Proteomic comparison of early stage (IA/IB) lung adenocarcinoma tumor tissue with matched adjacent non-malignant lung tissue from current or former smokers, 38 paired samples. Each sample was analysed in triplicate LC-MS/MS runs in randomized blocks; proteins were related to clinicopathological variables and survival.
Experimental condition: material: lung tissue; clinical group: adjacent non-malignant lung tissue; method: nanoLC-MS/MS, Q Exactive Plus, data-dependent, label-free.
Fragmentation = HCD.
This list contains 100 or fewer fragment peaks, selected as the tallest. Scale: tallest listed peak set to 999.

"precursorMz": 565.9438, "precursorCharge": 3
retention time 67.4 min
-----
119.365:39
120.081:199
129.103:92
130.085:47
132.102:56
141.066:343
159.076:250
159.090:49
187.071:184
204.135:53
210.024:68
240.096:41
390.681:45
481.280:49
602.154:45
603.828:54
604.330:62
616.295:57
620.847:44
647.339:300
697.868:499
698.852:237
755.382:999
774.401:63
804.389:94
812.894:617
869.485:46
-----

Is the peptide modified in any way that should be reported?
Yes. On the peptide: deamidation on N2.

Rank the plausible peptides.
AN(+0.98)DTSYIRDRIEEI
Probability correct: 0.99
Could also be: none

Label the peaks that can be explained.
  132.102 y1+
  159.076 a2+
  187.071 b2+
  603.828 y9++
  604.330 y9++ isotope
  647.339 y10++
  697.868 y11++
  755.382 y12++
  774.401 y6+
  812.894 y13++